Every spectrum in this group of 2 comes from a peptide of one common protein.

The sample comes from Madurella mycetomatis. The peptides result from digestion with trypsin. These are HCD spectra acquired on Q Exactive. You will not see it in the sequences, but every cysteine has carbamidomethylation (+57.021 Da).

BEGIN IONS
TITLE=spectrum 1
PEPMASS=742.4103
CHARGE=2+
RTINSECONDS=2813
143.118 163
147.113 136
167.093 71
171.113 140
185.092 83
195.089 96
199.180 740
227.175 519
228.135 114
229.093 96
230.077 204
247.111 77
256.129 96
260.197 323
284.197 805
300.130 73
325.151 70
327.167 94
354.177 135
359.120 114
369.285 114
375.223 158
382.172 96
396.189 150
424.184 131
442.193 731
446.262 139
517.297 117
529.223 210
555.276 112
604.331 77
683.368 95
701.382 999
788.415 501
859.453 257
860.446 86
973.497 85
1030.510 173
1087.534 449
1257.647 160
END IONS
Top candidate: LLGLGGNASPSAADIK [0.99]
Assigned peaks:
- y1 +K, 147.113
- y2 +I, 260.197
- y3 +D, 375.223
- y4 +A, 446.262
- y5 +A, 517.297
- y6 +S, 604.331
- y7 +P, 701.382
- y8 +S, 788.415
- y9 +A, 859.453
- y10 +N, 973.497
- y11 +G, 1030.510
- y12 +G, 1087.534
- y14 +GL, 1257.647
- b2 +LL, 227.175
- b3 +G, 284.197
- y7-H2O, 683.368
- a2, 199.180
- int. LG-CO, 143.118
- int. LG, 171.113
- int. SP, 185.092
- int. GLG, 228.135
- int. GGN, 229.093
- int. ASP, 256.129
- int. GGNA, 300.130
- int. PSAA, 327.167
- int. PSAAD, 442.193
- int. PSAADI, 555.276

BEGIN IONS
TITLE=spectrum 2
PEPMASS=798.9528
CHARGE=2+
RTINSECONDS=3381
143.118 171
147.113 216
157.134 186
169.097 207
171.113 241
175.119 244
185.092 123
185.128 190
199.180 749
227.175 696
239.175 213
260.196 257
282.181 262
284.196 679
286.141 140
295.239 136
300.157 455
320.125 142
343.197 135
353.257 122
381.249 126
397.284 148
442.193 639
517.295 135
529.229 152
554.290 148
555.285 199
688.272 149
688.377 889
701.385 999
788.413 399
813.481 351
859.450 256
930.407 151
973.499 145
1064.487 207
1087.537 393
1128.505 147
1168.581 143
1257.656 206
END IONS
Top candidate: LLLGLGGNASPSAADIK [0.99]
Assigned peaks:
- y1 +K, 147.113
- y2 +I, 260.196
- y5 +AAD, 517.295
- y7 +PS, 701.385
- y8 +S, 788.413
- y9 +A, 859.450
- y10 +N, 973.499
- y12 +GG, 1087.537
- y14 +GL, 1257.656
- b2 +LL, 227.175
- b4 +LG, 397.284
- a2, 199.180
- int. LLG, 284.196
- int. ADI, 300.157
- int. PSAAD, 442.193

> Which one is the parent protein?
60S acidic ribosomal protein P2 (MMYC01_206726, A0A175W089).

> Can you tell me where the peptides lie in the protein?
LLLGLGGNASPSAADIK (8-24), LLGLGGNASPSAADIK (9-24).

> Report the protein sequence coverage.
17 of 110 residues covered (15%).